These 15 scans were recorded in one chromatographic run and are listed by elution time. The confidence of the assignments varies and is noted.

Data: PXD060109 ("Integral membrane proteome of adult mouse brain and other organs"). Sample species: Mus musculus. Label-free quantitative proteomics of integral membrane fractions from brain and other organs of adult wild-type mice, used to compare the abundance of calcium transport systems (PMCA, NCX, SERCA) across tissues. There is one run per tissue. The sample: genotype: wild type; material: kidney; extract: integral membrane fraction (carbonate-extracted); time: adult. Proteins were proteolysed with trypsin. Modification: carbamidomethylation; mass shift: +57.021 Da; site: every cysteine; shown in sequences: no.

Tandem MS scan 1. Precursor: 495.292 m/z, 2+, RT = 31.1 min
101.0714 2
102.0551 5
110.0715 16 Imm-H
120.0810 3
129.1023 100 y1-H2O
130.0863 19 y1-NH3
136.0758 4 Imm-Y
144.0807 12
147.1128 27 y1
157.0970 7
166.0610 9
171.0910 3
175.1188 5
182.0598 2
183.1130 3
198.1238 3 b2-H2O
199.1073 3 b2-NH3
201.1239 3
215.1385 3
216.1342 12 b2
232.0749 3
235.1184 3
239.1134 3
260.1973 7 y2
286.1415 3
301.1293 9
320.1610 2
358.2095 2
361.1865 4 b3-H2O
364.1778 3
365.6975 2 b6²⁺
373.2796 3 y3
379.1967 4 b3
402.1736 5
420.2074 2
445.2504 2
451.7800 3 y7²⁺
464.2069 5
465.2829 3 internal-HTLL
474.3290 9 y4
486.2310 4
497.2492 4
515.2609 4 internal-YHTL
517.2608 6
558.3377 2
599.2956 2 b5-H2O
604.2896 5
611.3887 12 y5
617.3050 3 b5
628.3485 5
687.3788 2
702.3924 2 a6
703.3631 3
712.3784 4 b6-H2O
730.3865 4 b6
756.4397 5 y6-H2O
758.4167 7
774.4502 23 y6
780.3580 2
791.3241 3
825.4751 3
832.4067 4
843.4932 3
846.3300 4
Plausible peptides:
* SKYHTLLK (secure, 99%)
Calculated mass: 988.5706 Da; Explained intensity: 64%

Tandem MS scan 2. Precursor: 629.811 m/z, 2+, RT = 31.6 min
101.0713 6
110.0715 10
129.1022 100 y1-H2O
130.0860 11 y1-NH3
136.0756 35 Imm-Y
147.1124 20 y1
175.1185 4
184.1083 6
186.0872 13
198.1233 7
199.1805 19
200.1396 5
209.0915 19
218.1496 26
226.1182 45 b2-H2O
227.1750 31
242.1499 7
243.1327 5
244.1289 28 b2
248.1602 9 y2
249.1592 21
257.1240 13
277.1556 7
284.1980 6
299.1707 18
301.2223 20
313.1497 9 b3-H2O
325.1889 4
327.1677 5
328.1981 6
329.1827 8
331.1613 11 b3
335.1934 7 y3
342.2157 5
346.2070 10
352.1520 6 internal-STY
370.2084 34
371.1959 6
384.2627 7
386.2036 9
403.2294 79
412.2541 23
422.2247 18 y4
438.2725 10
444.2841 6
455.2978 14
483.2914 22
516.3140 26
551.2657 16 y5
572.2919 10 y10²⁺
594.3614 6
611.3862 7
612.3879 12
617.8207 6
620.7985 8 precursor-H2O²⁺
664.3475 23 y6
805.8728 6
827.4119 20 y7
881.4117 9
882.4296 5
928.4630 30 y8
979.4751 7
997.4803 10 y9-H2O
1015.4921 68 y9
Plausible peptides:
* DKSTYIESSTK (secure, 99%)
Calculated mass: 1257.6089 Da; Explained intensity: 46%

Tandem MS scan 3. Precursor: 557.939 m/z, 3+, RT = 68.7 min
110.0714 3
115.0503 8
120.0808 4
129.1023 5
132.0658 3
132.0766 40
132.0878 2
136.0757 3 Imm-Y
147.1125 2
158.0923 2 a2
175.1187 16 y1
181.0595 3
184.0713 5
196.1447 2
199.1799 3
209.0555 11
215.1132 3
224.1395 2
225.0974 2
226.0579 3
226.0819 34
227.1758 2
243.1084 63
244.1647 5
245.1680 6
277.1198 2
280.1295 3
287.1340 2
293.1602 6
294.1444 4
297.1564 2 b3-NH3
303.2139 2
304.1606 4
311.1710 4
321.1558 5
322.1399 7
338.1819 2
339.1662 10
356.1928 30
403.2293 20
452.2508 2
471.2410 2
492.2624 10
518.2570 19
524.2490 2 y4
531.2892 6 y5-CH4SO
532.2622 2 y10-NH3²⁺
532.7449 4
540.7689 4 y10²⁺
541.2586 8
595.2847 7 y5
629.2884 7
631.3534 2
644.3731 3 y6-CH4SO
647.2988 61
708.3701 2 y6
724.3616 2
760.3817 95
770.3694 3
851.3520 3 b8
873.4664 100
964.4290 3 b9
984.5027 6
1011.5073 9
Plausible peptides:
* ANKYDGSDLIAM[Oxidation]TTR (probable, 90%)
Calculated mass: 1670.7934 Da; Explained intensity: 8%

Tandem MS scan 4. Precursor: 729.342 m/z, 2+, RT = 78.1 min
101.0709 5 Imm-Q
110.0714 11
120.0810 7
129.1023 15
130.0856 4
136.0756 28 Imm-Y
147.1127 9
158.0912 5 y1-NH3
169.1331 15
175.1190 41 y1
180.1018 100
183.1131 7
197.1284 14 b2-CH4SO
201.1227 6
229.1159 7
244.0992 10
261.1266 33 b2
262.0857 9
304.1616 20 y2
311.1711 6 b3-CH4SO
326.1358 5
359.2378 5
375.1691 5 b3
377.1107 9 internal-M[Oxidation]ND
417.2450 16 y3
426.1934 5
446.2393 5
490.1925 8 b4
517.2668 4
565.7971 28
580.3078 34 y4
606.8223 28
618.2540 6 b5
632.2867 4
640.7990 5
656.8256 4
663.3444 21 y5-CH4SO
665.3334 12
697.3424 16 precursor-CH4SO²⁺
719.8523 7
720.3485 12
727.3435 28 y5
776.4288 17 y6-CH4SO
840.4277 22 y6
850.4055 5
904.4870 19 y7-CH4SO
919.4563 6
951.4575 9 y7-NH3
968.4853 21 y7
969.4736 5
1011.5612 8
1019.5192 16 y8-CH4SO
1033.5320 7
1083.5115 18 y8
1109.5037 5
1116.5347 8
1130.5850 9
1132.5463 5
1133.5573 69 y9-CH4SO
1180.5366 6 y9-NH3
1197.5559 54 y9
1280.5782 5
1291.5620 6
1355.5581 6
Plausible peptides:
* IM[Oxidation]NDQLM[Oxidation]YLER (secure, 99%)
Calculated mass: 1456.6690 Da; Explained intensity: 58%

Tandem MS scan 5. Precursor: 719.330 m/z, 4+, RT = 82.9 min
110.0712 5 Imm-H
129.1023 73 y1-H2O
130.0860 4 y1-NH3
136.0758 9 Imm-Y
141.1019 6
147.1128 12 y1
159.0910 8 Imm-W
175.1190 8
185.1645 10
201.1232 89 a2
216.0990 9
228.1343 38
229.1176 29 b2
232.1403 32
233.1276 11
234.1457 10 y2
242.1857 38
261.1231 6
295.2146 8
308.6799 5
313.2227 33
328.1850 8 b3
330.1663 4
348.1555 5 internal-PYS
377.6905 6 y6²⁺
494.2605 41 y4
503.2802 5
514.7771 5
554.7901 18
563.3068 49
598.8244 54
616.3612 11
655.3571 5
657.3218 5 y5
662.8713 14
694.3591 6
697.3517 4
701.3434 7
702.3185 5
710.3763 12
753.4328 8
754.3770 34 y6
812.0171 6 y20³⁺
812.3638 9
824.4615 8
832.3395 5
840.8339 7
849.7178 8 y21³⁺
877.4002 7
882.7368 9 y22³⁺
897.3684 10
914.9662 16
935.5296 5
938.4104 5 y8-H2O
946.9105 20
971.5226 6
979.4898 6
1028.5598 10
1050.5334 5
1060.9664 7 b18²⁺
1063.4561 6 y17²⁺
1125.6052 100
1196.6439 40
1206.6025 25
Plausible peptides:
* DIVLNGHEDEHRESTWSDPYPYSK (probable, 90%)
Calculated mass: 2873.2893 Da; Explained intensity: 35%
Probable second peptide in the scan: IKAPGFAHLAGLDK (2+, m/z 719.41): b2 242.1857, b3 313.2227, y5 503.2802, y8 824.4615, y11 1125.6052, y12 1196.6439

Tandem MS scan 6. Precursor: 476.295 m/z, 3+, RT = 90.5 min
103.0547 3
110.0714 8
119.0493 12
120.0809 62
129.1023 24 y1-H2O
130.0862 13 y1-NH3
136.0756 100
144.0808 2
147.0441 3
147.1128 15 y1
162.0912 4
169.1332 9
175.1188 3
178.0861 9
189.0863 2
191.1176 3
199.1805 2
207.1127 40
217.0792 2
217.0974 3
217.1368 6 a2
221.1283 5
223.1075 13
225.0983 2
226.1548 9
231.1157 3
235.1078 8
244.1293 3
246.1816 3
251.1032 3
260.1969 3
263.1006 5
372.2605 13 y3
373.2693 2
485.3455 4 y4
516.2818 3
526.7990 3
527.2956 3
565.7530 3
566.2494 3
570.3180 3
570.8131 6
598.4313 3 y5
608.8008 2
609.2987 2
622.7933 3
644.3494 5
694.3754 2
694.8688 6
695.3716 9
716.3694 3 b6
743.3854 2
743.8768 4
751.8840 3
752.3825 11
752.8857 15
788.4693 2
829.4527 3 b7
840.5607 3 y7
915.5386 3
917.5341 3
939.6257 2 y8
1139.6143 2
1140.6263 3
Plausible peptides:
* LMDKVELLLPKK (probable, 90%)
Calculated mass: 1425.8629 Da; Explained intensity: 17%

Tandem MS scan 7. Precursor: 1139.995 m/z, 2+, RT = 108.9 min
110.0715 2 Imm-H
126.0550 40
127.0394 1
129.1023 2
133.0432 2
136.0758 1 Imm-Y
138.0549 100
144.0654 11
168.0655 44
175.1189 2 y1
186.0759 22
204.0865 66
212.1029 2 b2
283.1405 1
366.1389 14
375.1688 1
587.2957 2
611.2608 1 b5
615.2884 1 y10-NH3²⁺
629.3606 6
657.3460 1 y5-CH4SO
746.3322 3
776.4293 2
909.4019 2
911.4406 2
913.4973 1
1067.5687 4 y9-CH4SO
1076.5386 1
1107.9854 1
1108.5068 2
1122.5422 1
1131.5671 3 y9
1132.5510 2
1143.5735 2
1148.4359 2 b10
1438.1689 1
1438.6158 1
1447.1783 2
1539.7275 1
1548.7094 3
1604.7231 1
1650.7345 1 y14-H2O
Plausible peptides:
* NPDFHGYDSDPVVDVWNM[Oxidation]R (uncertain, 60%)

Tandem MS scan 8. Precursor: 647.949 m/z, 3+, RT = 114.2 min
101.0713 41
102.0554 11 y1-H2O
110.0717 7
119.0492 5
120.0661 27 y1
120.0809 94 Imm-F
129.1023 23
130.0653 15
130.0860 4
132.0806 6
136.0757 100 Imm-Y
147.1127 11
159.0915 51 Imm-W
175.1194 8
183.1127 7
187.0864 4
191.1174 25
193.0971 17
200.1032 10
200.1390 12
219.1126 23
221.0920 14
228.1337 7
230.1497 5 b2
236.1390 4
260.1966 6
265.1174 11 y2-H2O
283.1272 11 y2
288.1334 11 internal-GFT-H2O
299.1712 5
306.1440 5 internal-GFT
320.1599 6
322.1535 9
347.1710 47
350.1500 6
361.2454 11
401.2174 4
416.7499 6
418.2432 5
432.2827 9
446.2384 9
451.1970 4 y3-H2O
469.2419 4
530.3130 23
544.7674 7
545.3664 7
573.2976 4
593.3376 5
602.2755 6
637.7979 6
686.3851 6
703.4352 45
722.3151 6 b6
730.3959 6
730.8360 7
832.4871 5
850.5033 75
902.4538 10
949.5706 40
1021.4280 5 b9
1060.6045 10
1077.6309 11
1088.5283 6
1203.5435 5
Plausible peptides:
* TKEEM[Oxidation]SNANFGFTWYT (probable, 90%)
Calculated mass: 1940.8251 Da; Explained intensity: 34%
Probable second peptide in the scan: FAQVFGTLATLK (2+, m/z 648.37): y1 147.1127, b2 219.1126, y2 260.1966, b3 347.1710, y3 361.2454, y4 432.2827, b4 446.2384, y5 545.3664, y7 703.4352, y8 850.5033, y9 949.5706, y10 1077.6309

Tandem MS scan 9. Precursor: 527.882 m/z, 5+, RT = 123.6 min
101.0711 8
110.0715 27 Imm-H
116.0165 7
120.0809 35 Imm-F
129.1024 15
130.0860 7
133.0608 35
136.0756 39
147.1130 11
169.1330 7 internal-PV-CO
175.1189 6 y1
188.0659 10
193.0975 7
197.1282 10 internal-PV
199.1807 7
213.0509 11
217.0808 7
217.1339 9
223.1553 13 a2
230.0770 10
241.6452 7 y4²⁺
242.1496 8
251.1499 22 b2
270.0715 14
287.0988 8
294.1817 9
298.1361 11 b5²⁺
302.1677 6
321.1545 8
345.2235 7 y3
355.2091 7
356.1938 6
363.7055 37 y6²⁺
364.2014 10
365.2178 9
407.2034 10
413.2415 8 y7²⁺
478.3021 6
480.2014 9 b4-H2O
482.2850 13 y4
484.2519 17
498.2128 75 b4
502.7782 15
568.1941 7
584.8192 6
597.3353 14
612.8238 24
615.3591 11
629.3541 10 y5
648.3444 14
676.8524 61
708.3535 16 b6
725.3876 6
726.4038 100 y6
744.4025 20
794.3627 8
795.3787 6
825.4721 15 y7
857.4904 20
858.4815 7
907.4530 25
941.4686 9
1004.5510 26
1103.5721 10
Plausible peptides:
* HISCPLLILHAEDDPVVPFHLGR (probable, 90%)
Calculated mass: 2634.3741 Da; Explained intensity: 42%

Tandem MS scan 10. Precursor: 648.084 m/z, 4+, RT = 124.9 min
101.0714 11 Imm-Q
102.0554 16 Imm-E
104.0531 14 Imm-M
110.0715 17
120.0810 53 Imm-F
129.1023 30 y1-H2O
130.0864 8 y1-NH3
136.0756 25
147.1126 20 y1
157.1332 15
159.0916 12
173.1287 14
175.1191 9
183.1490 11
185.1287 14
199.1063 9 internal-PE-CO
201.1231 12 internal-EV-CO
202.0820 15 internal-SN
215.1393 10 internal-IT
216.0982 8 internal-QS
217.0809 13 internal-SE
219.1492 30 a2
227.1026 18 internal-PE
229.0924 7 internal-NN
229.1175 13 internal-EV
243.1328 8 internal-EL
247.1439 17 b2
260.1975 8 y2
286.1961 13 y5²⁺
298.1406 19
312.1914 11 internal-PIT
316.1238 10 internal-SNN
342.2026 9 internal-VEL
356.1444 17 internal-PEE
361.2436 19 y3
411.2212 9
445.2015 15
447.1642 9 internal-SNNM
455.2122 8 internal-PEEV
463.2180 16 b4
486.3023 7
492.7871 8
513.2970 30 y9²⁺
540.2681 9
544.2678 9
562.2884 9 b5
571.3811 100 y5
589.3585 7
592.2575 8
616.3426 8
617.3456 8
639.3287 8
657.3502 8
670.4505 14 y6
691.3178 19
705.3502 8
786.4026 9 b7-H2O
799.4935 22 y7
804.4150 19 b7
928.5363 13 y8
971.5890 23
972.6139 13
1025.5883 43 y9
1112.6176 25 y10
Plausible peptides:
* VFSEVELVSNNMQSPEEVPITLK (secure, 99%)
Calculated mass: 2588.3044 Da; Explained intensity: 70%

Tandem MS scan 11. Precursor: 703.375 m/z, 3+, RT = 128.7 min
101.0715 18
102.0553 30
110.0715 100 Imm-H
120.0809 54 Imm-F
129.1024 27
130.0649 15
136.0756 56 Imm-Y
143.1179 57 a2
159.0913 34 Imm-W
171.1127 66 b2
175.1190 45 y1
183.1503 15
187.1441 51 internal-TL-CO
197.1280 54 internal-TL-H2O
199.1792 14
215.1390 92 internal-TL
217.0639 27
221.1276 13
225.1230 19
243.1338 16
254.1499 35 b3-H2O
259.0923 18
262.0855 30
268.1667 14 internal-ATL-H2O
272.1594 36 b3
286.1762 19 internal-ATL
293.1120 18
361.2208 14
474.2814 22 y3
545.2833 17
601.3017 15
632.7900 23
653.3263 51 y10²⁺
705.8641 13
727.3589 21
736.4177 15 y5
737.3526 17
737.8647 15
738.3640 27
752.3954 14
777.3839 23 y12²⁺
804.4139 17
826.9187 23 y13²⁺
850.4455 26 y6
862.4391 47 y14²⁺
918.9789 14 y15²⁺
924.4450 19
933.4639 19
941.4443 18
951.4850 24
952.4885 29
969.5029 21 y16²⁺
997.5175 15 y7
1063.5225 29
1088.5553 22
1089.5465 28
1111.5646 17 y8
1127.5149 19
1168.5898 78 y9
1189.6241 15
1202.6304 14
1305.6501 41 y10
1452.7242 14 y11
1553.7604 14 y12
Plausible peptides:
* VATLAVTFHGNFNYVWLR (secure, 99%)
Calculated mass: 2107.1003 Da; Explained intensity: 62%

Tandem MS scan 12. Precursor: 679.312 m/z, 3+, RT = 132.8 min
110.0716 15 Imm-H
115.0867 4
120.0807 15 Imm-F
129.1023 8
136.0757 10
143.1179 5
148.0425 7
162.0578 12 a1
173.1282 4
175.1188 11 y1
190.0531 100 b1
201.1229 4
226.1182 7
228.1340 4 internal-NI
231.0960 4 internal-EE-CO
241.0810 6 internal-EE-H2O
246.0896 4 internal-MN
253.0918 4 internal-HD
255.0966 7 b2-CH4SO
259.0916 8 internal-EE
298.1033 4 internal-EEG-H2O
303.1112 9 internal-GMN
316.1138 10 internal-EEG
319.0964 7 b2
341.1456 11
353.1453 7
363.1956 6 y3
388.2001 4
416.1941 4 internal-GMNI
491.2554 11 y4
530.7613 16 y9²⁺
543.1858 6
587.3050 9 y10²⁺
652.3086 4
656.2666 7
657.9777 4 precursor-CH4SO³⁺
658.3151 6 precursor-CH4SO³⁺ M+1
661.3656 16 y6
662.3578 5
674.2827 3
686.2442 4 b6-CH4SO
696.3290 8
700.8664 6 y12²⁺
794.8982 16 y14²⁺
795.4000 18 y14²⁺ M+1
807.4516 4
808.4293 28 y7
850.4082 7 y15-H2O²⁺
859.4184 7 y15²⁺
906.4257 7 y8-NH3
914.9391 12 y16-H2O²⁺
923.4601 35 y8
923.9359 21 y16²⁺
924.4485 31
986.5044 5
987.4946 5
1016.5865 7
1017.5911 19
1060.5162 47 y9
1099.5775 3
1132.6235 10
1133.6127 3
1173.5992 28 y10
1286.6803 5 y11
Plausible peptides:
* [Acetyl]-M[Oxidation]EEGMNILHDFGIQSTR (secure, 99%)
Calculated mass: 2034.9139 Da; Explained intensity: 74%

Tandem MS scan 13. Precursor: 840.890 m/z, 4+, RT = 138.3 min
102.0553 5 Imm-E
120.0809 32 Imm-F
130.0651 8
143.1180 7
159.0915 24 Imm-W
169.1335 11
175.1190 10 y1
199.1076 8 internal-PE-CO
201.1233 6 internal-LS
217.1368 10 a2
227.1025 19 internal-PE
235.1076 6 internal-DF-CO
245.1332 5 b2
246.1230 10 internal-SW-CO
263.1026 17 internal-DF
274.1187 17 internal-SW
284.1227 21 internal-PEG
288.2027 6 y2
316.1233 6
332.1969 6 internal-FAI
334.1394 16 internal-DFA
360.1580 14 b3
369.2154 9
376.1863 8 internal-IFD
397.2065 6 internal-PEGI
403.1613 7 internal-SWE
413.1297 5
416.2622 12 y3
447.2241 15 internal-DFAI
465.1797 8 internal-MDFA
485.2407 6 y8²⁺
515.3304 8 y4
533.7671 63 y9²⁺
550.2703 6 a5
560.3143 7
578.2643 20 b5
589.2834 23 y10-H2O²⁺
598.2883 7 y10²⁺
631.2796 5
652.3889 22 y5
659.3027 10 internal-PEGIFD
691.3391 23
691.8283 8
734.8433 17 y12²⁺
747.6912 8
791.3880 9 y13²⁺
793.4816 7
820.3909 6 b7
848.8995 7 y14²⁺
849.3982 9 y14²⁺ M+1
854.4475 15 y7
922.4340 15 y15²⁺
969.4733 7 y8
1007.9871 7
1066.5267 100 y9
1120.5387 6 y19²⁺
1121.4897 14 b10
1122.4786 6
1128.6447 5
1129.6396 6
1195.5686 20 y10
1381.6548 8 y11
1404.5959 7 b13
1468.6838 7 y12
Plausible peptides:
* LMDFAIEEGDPEGIFDLSWEPDSDHVQLR (secure, 99%)
Calculated mass: 3359.5292 Da; Explained intensity: 84%

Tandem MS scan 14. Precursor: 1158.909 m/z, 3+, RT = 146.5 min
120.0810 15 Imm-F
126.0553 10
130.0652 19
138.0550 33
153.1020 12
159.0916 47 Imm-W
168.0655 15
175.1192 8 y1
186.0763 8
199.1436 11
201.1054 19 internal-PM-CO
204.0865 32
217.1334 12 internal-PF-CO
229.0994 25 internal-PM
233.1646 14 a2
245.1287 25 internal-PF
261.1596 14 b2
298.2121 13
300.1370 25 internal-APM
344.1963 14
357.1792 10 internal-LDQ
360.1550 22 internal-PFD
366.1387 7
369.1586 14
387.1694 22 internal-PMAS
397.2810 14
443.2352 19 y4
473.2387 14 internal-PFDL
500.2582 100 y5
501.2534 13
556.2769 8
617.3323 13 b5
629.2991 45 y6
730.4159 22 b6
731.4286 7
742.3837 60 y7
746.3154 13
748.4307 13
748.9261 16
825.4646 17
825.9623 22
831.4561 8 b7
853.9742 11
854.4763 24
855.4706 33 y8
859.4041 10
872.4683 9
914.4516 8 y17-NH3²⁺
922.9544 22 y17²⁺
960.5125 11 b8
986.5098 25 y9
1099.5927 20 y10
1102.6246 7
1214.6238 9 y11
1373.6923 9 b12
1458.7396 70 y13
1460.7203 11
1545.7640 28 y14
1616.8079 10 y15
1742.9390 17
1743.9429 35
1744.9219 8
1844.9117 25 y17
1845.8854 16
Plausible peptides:
* FILDQITEGQLDWAPMASPFDLMILEGPNGR (secure, 99%)
Calculated mass: 3473.6999 Da; Explained intensity: 64%

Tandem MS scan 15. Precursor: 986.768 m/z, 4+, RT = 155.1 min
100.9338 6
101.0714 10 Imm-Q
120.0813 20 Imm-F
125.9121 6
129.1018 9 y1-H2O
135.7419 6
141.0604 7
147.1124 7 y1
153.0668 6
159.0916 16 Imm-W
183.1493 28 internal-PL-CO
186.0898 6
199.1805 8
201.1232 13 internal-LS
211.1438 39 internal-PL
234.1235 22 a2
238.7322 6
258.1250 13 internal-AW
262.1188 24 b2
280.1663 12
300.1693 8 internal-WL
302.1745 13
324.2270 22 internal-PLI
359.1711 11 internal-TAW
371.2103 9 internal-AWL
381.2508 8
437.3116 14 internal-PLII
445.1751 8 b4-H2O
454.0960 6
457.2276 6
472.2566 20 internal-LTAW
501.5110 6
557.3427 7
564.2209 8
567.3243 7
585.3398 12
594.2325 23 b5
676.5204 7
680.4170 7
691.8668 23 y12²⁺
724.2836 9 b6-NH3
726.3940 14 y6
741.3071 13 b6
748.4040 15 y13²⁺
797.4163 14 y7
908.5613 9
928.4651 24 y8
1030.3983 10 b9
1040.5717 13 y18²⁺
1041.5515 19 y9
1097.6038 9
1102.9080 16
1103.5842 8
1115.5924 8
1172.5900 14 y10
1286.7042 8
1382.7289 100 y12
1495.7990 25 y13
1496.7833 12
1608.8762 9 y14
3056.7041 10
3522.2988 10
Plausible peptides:
* NFSNMFSSDPLSTPLIILTAWLLPLMLMASQNHLK (probable, 90%)
Calculated mass: 3943.0450 Da; Explained intensity: 72%